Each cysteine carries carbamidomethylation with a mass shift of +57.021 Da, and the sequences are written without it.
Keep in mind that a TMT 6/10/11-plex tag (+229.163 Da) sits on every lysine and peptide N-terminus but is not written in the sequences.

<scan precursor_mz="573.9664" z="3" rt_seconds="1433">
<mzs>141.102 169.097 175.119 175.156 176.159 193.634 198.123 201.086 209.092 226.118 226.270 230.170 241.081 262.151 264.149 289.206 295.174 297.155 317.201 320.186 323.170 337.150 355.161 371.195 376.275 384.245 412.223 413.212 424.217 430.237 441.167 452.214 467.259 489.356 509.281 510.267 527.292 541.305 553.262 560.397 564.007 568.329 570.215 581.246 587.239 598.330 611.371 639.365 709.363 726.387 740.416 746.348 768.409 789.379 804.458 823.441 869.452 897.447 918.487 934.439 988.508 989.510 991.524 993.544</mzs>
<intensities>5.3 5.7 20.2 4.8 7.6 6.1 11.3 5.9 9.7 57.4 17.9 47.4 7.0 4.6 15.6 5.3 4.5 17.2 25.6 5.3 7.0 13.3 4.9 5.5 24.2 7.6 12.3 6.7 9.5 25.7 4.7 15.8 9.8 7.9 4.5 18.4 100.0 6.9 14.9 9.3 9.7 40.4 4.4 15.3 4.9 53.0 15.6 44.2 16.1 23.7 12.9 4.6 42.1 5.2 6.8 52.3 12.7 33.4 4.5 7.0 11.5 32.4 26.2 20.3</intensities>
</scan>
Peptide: SPPGAEEPQAPPASR 99%
Mods: only the fixed ones; Precursor mass error: -1.0 ppm; From protein: Reticulophagy regulator 3 (RETREG3, Q86VR2); Residues: 360-374; Organism: Homo sapiens; Observed mass: 1718.877 Da
Annotated peaks: internal AP-CO 141.102, internal AP 169.097, y1+ 175.119, internal PQ-CO 198.123, internal AE 201.086, internal PQ 226.118, tag ion 230.170, y2+ 262.151, y5++ 264.149, a1+ 289.206, internal PQA 297.155, b1+ 317.201, internal PPGA 323.170, internal EPQ-H2O 337.150, internal EPQ 355.161, y8++ 412.223, y4-NH3+ 413.212, y4+ 430.237, internal PPGAE 452.214, y5-H2O+ 509.281, y5-NH3+ 510.267, y5+ 527.292, b4+ 568.329, y6+ 598.330, a5+ 611.371, b5+ 639.365, y7-NH3+ 709.363, y7+ 726.387, a6+ 740.416, b6+ 768.409, y8+ 823.441, a7+ 869.452, b7+ 897.447

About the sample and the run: Origin (species): Homo sapiens. The sample: strain: SaOS-2; material: osteosarcoma cells; tmt mix: MST4 overexpression and empty vector control, three replicates each. The proteins underwent trypsin digestion. The measurements used Orbitrap Fusion as the mass spectrometer and HCD for fragmentation.